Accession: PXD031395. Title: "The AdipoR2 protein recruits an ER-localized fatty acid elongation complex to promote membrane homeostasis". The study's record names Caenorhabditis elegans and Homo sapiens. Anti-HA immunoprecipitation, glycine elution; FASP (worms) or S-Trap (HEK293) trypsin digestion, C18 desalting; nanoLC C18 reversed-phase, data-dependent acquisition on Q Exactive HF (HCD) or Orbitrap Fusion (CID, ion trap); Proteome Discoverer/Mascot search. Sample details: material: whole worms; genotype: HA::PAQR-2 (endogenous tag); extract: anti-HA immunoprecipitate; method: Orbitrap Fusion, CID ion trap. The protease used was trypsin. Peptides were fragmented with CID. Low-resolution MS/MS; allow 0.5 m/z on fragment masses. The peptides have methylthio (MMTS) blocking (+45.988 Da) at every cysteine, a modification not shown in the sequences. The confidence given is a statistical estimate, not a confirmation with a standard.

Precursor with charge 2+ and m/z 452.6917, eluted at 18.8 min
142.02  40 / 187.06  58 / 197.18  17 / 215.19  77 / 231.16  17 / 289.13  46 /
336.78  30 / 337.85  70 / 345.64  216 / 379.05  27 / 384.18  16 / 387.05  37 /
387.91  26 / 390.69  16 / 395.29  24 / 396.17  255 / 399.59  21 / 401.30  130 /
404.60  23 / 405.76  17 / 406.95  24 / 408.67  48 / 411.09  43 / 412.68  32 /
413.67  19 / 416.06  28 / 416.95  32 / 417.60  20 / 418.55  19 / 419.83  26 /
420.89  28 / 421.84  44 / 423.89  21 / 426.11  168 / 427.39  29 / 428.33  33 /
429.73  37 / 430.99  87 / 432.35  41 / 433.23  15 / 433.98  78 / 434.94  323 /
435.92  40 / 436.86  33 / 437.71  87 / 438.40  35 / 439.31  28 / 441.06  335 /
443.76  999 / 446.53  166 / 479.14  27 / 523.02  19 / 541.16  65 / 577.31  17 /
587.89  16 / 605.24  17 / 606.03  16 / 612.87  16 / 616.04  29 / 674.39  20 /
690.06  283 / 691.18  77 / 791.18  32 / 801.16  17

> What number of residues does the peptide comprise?
Residue count: 7.

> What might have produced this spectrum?
LTCDHNR (95%)

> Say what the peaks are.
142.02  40 none / 187.06  58 a2 / 197.18  17 none / 215.19  77 b2 / 231.16  17 none / 289.13  46 y2 /
336.78  30 none / 337.85  70 none / 345.64  216 y5 2+ / 379.05  27 none / 384.18  16 none / 387.05  37 none /
387.91  26 none / 390.69  16 none / 395.29  24 none / 396.17  255 y6 2+ / 399.59  21 none / 401.30  130 none /
404.60  23 none / 405.76  17 none / 406.95  24 none / 408.67  48 none / 411.09  43 none / 412.68  32 none /
413.67  19 none / 416.06  28 none / 416.95  32 none / 417.60  20 none / 418.55  19 none / 419.83  26 none /
420.89  28 none / 421.84  44 none / 423.89  21 none / 426.11  168 y3 / 427.39  29 none / 428.33  33 none /
429.73  37 none / 430.99  87 none / 432.35  41 none / 433.23  15 none / 433.98  78 none / 434.94  323 none /
435.92  40 none / 436.86  33 none / 437.71  87 none / 438.40  35 none / 439.31  28 none / 441.06  335 none /
443.76  999 precursor-H2O 2+ / 446.53  166 none / 479.14  27 b4 / 523.02  19 none / 541.16  65 y4 / 577.31  17 none /
587.89  16 none / 605.24  17 none / 606.03  16 none / 612.87  16 none / 616.04  29 none / 674.39  20 none /
690.06  283 y5 / 691.18  77 y5 isotope / 791.18  32 y6 / 801.16  17 none

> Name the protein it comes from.
Chitin-binding type-2 domain-containing protein (ule-1, O01780, Caenorhabditis elegans), residues 199 to 205.